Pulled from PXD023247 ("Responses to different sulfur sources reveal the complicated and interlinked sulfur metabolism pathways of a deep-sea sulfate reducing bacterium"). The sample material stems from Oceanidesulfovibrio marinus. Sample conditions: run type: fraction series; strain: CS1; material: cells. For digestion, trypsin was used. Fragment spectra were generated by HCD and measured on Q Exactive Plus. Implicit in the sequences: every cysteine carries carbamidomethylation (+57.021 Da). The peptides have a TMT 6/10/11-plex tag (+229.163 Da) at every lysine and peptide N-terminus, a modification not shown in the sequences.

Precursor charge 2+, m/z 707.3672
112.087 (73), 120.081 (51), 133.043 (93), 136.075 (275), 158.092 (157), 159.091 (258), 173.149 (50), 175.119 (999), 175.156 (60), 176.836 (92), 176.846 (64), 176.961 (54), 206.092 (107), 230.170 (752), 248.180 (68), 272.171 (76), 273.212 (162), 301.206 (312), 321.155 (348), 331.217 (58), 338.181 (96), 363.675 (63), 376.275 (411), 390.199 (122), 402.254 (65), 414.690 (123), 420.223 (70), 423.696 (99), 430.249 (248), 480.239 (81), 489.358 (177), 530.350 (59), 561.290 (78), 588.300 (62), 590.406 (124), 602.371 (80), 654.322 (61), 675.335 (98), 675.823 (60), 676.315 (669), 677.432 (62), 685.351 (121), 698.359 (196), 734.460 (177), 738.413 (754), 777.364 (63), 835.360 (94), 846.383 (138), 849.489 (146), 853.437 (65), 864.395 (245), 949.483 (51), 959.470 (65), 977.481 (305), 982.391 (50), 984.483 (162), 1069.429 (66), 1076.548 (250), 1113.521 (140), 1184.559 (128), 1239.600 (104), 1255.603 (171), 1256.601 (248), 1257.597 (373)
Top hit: AEMDTSLVYR
Conf.: 99%
Elemental formula: C58[13C]4H101N14[15N]O20S
Mass error: +1.8 ppm
Share of listed intensity explained: 61%
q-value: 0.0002
Source protein: Anthranilate synthase component I family protein (DQK91_05025, A0A6P1ZKA9)
Taxon: Oceanidesulfovibrio marinus
Residues whose order the peaks leave open: none
Interpreted peaks:
m/z 112.087: R-NH3 immonium
m/z 136.075: Y immonium
m/z 158.092: y1-NH3
m/z 175.119: y1
m/z 230.170: cleaved tag
m/z 273.212: a1
m/z 301.206: b1
m/z 321.155: y2-NH3
m/z 338.181: y2
m/z 402.254: a2
m/z 420.223: y3-NH3
m/z 430.249: b2
m/z 561.290: b3
m/z 676.315: b4
m/z 698.359: prec-H2O++
m/z 738.413: y6
m/z 777.364: b5
m/z 846.383: b6-H2O
m/z 853.437: y7
m/z 864.395: b6
m/z 949.483: a7
m/z 959.470: b7-H2O
m/z 977.481: b7
m/z 984.483: y8
m/z 1076.548: b8
m/z 1113.521: y9
m/z 1239.600: b9